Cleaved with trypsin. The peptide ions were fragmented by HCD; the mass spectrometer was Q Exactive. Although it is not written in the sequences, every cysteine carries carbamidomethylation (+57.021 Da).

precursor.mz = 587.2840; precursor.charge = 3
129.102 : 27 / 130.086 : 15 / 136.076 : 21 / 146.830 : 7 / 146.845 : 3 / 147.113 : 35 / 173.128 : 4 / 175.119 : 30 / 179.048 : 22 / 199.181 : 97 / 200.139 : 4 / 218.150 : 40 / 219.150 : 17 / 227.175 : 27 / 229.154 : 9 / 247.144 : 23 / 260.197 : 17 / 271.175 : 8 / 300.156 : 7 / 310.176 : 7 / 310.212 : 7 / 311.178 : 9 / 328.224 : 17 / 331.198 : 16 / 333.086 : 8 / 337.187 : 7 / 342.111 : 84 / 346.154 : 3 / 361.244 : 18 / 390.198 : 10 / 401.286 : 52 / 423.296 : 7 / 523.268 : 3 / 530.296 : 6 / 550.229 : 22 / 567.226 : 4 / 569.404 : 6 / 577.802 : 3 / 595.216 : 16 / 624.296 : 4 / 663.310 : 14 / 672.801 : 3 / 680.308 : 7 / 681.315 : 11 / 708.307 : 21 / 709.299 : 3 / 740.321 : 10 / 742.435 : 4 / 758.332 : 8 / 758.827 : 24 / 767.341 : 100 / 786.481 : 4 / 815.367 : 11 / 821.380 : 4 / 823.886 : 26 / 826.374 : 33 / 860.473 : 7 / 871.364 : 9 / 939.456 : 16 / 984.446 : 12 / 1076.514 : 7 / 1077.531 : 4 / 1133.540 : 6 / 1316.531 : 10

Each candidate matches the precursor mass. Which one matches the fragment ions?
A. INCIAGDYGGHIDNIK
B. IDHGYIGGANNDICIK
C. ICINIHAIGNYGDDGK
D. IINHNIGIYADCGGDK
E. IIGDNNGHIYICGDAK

E, IIGDNNGHIYICGDAK. b and y ions with a match: 3 for A, 3 for B, 2 for C, 4 for D and 14 for E.

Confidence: 99%
Interpreted peaks: y1 at 147.11 | y2 at 218.15 | y4 at 390.20 | y5 at 550.23 | y6 at 663.31 | y7 at 826.37 | y8 at 939.46 | y9 at 1076.51 | y10 at 1133.54 | y11^2 at 624.30 | y12^2 at 681.32 | y14^2 at 767.34 | y15^2 at 823.89 | b2 at 227.18 | y1-H2O at 129.10 | y1-NH3 at 130.09 | y2-H2O at 200.14 | y12-NH3^2 at 672.80 | y14-H2O^2 at 758.33 | y14-NH3^2 at 758.83 | y15-NH3^2 at 815.37 | a2 at 199.18 | int CGD at 333.09 | immonium Y at 136.08